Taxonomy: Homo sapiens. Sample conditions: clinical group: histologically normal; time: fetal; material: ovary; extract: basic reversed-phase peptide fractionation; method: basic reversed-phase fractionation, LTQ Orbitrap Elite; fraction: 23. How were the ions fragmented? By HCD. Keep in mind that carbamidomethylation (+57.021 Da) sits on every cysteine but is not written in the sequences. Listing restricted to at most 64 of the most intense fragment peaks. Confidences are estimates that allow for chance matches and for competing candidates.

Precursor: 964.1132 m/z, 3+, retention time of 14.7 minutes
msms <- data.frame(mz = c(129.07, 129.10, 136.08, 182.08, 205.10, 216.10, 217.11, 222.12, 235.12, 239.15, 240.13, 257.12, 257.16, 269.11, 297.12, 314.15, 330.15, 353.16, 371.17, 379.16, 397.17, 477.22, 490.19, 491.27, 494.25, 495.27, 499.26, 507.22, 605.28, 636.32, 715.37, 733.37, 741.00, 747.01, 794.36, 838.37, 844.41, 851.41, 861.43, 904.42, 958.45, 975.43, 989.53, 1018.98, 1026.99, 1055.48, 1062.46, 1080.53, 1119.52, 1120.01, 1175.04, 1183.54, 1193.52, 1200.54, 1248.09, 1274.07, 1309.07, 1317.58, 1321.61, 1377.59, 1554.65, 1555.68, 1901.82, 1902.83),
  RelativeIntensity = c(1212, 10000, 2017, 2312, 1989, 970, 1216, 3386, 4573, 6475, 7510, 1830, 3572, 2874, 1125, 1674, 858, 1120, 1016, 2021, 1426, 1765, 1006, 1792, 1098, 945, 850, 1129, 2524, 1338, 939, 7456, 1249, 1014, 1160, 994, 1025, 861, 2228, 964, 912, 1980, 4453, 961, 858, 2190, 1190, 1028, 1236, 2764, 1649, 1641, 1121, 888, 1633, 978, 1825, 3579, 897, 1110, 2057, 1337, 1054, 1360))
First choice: KQPHGGQQKPSYGSGYQSHQGQQQSY
Estimated probability: 0.99
Other candidates: none in contention
Molecular formula: C123H180N40O42 | Calculated monoisotopic mass: 2889.3179 Da | Mass error: -0.0 ppm | Bonds covered: 14 of 25 | Protein's organism: Homo sapiens | Observed mass: 2889.318 Da | Stretches of unproven order: K1-Q2, P3-H4, G5-Q7, P10-Y12, G13-Q17, Q20-G21
Fragment ions:
- b2-NH3, 240.13
- b7, 733.37
- b2-H2O, 239.15
- int(PH), 235.12
- b9, 989.53
- y24++, 1317.58
- b2, 257.16
- y2, 269.11
- int(PHGGQQ), 605.28
- y1, 182.08
- b8, 861.43
- y14, 1554.65
- y3-H2O, 379.16
- Y immonium, 136.08
- y8, 975.43
- int(QQ), 257.12
- y24-NH3++, 1309.07
- b4, 491.27
- int(PHGGQ), 477.22
- int(GQQ), 314.15
- b22-NH3++, 1175.04
- b22++, 1183.54
- y3, 397.17
- y17 M+1, 1902.83
- b21++, 1119.52
- y9, 1062.46
- y4-H2O, 507.22
- int(QSH), 353.16
- y17, 1901.82
- b8-NH3, 844.41
- int(GGQQ), 371.17
- y7, 838.37
- int(QS), 216.10
- b9++, 495.27
- b7-H2O, 715.37
- b18++, 958.45
- y22++, 1200.54
- b19++, 1026.99